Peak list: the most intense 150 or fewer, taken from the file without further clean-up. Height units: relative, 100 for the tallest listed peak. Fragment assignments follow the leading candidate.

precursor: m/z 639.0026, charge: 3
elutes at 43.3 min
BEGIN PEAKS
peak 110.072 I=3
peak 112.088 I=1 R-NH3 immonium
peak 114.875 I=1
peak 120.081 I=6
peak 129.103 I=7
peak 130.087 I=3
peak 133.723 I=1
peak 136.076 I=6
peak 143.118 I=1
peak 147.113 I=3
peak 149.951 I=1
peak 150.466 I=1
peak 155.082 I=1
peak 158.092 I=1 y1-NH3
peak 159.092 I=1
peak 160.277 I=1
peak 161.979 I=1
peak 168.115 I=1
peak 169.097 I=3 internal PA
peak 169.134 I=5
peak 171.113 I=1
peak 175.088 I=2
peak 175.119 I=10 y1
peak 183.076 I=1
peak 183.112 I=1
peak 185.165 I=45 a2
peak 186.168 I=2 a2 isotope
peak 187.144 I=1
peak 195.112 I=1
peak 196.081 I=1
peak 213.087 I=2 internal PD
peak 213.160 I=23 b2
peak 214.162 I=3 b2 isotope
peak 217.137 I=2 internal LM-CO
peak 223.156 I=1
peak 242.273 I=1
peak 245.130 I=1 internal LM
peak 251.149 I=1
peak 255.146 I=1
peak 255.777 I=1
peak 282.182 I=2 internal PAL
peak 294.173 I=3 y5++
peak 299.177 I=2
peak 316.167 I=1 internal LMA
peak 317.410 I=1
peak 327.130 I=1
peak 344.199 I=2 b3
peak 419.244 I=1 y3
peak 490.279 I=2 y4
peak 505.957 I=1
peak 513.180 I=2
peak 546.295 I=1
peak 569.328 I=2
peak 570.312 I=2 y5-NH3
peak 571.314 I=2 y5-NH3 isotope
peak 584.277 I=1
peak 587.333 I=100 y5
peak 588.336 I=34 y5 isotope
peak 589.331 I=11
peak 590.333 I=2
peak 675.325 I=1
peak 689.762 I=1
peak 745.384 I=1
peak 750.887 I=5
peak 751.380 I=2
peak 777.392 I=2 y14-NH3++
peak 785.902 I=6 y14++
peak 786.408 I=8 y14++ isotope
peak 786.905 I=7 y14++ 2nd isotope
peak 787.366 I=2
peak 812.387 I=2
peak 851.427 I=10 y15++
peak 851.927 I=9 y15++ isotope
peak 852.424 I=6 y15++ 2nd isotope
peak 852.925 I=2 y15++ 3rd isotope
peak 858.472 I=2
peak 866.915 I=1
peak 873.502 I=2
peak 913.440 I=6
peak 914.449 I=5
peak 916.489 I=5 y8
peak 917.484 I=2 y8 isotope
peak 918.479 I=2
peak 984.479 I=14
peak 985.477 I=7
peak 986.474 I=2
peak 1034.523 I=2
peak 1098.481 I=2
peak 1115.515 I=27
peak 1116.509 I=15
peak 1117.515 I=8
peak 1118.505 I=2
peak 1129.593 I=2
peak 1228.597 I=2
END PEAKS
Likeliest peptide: VLMATNRPDTLDPALMR as its M+1 isotope 0.90
Chemical formula: C81H140N24O25S2; Calculated monoisotopic mass: 1912.9863 Da; Share of listed intensity explained: 61%; Neutral mass: 1913.986 Da (M+1 peak); Stretches of unproven order: V1-L2, A4-D9, T10-D12, L15-M16

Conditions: Derived from Homo sapiens. Protein cleavage by trypsin. Fragmentation was done with HCD.